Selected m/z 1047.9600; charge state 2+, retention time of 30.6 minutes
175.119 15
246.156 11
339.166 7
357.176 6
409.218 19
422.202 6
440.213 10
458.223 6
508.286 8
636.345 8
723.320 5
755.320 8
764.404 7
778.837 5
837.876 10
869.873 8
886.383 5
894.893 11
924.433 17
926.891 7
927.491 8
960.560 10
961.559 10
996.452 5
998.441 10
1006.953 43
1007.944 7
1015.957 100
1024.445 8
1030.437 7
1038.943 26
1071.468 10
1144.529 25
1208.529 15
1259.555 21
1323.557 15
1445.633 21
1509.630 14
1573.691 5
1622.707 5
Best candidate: ELNTQWDHM[Oxidation]C[Carbamidomethyl]QQVYAR 0.99
Modified residues: oxidation on M9 and carbamidomethylation on C10
Formula: C88H131N27O29S2
Mass error: +0.3 ppm
Explained intensity: 80%
Cleavages seen: 14 of 15
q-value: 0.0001
Peak annotations:
mz,ion
175.12,y1
246.16,y2
409.22,y3
508.29,y4
636.35,y5
764.40,y6
924.43,y7
1071.47,y8
1208.53,y9
1323.56,y10
1509.63,y11
755.32,y11(2+)
869.87,y13(2+)
926.89,y14(2+)
357.18,b3
458.22,b4
1024.45,b8
1144.53,y9-CH4SO
1259.56,y10-CH4SO
1445.63,y11-CH4SO
723.32,y11-CH4SO(2+)
1573.69,y12-CH4SO
837.88,y13-CH4SO(2+)
894.89,y14-CH4SO(2+)
339.17,b3-H2O
440.21,b4-H2O
1622.71,b13-CH4SO
996.45,a8
1015.96,prec-CH4SO(2+)
1038.94,prec-H2O(2+)

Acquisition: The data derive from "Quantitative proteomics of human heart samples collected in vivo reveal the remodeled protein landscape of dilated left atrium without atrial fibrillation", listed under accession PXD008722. The sample was prepared from Homo sapiens. Digestion was done with trypsin. Fragmentation was carried out by HCD, with Q Exactive as the instrument.